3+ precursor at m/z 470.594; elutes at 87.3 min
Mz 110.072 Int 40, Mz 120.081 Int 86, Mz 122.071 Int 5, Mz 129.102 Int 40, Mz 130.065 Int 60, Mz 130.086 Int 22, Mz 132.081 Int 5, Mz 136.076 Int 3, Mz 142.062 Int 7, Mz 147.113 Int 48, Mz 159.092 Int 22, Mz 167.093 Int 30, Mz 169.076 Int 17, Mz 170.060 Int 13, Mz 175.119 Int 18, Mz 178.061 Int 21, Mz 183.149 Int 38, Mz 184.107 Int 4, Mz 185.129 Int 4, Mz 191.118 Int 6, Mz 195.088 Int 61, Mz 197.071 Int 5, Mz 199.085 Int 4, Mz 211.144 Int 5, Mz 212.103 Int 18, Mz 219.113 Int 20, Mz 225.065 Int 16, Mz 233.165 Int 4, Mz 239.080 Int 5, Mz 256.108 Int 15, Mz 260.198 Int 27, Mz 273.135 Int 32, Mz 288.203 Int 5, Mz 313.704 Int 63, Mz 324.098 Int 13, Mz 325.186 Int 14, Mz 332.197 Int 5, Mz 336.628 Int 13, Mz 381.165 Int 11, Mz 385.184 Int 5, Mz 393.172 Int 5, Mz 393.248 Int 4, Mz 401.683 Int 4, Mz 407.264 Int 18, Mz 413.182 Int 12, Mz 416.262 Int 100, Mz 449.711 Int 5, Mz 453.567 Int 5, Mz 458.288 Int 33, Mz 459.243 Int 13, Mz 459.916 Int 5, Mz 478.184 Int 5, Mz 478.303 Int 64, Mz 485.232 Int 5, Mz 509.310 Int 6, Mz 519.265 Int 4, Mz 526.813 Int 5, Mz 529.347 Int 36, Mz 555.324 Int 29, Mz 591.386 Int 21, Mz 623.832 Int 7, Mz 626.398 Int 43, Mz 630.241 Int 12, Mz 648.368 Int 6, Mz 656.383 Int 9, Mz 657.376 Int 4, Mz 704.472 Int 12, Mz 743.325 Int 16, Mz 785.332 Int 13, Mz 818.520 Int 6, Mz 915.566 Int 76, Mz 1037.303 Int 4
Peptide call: NWGHPNLIAFLK, 99%
Molecular formula: C68H100N18O15 | Matched intensity: 45% | Bonds covered: 11 of 11 | Observed mass: 1408.760 Da | Order not fixed by the main ion series: none
Peak identities: 110.07 [Imm-H], 120.08 [Imm-F], 129.10 [y1-H2O], 130.09 [y1-NH3], 147.11 [y1], 159.09 [Imm-W], 260.20 [y2], 273.14 [a2], 325.19 [internal PNL], 332.20 [internal IAF], 381.17 [internal WGH], 401.68 [b7-NH3^2+], 407.26 [y3], 458.29 [y8^2+], 478.18 [b4-NH3], 478.30 [y4], 509.31 [internal PNLIA], 526.81 [y9^2+], 555.32 [y10^2+], 591.39 [y5], 648.37 [y11^2+], 704.47 [y6], 818.52 [y7], 915.57 [y8]

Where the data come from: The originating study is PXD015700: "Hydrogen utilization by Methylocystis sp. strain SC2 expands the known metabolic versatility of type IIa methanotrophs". The sample originates from Methylocystis hydrogenophila. Sample details: strain: SC2; material: cells. Protein digestion was performed with trypsin. These spectra were measured on Q Exactive.